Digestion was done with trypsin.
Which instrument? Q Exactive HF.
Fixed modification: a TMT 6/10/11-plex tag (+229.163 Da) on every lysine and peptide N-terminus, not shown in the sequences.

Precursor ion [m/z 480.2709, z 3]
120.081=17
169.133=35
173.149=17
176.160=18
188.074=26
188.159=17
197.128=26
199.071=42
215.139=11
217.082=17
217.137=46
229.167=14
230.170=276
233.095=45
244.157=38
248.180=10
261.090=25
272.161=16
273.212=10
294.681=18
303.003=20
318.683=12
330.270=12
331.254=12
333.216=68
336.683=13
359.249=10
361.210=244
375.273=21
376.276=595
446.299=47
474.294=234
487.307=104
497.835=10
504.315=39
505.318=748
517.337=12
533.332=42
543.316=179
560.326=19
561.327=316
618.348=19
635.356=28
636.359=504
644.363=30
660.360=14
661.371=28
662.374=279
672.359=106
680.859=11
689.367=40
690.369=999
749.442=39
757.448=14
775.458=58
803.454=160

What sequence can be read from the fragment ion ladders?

The precursor has m/z 480.2709 and charge 3+, which gives a neutral mass of 1437.791 Da.

y ladder, starting at 19.018 for water plus a proton, read from the C-terminus:
y1 376.276: +357.258 = K(+229.16)
y2 505.318: +129.042 = E
y3 636.359: +131.041 = M
y4 749.442: +113.083 = L/I
Beyond the last y ion, up to the whole peptide (MH+): 689.36 = an unread stretch

The b ladder begins at 1.007 (a proton) and is read from the N-terminus:
b1 361.210: +360.203 = M with the terminal +229.16
b2 474.294: +113.084 = L/I
b3 561.327: +87.033 = S
b4 690.369: +129.042 = E
b5 803.454: +113.085 = L/I
MH+ less water exceeds the last b ion by 617.33, corresponding to an unread stretch

The match is the peptide MLSEIMEK. Its calculated mass is 1437.798 Da. The ladders do not distinguish L from I.

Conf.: 99%
Matched peaks: {"376.276": "y(1)", "505.318": "y(2)", "636.359": "y(3)", "318.683": "y(3) 2+", "749.442": "y(4)", "361.210": "b(1)", "474.294": "b(2)", "561.327": "b(3)", "690.369": "b(4)", "803.454": "b(5)", "359.249": "y(1)-NH3", "487.307": "y(2)-H2O", "244.157": "y(2)-H2O 2+", "618.348": "y(3)-H2O", "543.316": "b(3)-H2O", "672.359": "b(4)-H2O", "333.216": "a(1)", "446.299": "a(2)", "533.332": "a(3)", "662.374": "a(4)", "775.458": "a(5)", "199.071": "SE-H2O internal", "217.082": "SE internal", "233.095": "ME-CO internal", "261.090": "ME internal", "230.170": "whole tag"}